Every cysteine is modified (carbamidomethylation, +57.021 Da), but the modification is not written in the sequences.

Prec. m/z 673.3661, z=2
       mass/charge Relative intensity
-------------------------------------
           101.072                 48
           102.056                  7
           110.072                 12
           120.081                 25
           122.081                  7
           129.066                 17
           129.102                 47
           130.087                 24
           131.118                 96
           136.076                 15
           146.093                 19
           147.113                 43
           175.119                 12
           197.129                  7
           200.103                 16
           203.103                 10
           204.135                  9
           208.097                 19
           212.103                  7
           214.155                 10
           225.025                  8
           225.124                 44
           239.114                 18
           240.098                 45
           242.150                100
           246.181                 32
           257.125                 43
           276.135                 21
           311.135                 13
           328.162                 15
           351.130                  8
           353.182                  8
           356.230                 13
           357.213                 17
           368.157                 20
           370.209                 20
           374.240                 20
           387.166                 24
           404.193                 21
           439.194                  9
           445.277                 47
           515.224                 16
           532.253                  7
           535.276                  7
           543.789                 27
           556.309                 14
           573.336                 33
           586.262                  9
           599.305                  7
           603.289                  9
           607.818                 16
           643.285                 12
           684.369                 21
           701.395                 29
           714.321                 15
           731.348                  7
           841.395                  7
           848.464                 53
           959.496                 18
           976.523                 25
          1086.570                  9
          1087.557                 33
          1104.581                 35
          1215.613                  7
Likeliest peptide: LQQQFQQAQVK
ID confidence: 99%
Modifications: none | Chemical formula: C59H96N18O18 | Calculated mass: 1344.7150 Da | Precursor mass error: +2.0 ppm | Intensity explained: 63% | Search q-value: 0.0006
Fragment ions:
ion	m/z
b2	242.150
y7	848.464
Imm-Q	101.072
y1-H2O	129.102
y4	445.277
b2-NH3	225.124
y1	147.113
internal QQ	257.125
y9	1104.581
y5	573.336
y9-NH3	1087.557
y2	246.181
y6	701.395
y8	976.523
Imm-F	120.081
y1-NH3	130.087
y6-NH3	684.369
internal QQF	404.193
internal QF	276.135
y3	374.240
b3	370.209
y8-NH3	959.496
y3-NH3	357.213
internal QA	200.103
internal QQA	328.162
y5-NH3	556.309
y3-H2O	356.230
a2	214.155
b3-NH3	353.182
internal QQQF	532.253
y10-NH3	1215.613

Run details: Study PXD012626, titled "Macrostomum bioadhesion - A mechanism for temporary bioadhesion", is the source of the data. Sample organism: Macrostomum lignano. Sample conditions: strain: DV1. The peptides result from digestion with trypsin. MS/MS on Q Exactive, fragmentation by HCD.